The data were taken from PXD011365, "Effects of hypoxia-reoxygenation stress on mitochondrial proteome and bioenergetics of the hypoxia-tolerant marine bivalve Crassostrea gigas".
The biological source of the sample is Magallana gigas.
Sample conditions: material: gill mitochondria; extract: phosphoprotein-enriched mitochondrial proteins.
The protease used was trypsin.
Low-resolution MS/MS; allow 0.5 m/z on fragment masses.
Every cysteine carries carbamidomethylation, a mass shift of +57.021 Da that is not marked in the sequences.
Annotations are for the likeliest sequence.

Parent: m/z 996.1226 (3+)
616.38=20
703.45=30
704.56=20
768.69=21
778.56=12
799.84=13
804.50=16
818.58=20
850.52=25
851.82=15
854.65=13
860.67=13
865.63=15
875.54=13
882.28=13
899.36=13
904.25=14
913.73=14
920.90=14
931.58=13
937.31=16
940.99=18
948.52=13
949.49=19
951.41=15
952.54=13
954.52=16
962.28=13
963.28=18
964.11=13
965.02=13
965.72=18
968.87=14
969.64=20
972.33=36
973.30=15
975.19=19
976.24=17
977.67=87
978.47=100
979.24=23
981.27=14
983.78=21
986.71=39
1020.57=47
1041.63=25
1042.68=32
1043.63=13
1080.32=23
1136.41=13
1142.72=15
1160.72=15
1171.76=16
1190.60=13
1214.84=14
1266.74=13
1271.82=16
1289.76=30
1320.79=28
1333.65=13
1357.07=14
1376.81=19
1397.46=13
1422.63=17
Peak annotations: 778.56 = y7; 804.50 = b15(2+); 1080.32 = y10; 1266.74 = y12; 1320.79 = b25(2+)
Ranking:
1) TPIVM(ox)GFECAGEVEALGENTSGFNIGDR 0.90
Calculated mass: 2985.3484 Da | Mass error: -0.8 ppm | Neutral mass: 2985.346 Da